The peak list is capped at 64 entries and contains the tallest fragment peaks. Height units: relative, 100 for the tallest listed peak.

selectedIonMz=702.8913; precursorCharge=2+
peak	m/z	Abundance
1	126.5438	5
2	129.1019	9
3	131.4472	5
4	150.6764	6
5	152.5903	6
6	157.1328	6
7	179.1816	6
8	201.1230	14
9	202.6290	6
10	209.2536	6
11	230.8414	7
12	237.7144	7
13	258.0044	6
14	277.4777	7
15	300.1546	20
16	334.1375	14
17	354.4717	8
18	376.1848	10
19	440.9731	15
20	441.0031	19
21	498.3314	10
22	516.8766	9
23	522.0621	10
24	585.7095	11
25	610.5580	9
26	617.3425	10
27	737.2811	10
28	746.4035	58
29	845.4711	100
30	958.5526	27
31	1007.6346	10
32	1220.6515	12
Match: LADFLVAQTEGLK (fairly confident)
Modifications: none
Molecular formula: C64H105N15O20
Share of listed intensity explained: 56%
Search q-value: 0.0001
Order not shown by the fragments: L1-A2, A7-K13
Peak assignments: 746.4035 y7; 845.4711 y8; 958.5526 y9; 1220.6515 y11; 300.1546 b3; 129.1019 y1-H2O; 157.1328 a2; 334.1375 internal ADF; 376.1848 internal DFL

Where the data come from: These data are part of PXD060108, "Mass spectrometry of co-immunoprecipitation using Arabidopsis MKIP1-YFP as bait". Sample species: Arabidopsis thaliana. Co-immunoprecipitation with anti-YFP beads coupled to shotgun proteomics was used to identify proteins bound to the plastid protein MKIP1 in Arabidopsis lines expressing MKIP1-YFP, with untransformed wild-type (Col-0) plants as controls. Three independent experiments with multiple replicate plants were analysed separately. The sample: strain: Col-0; extract: anti-YFP co-immunoprecipitate. Proteins were subjected to digestion with trypsin. Instrument | Q Exactive. The peak lists were processed by MaxQuant, which moves fragments of known charge to their 1+ m/z.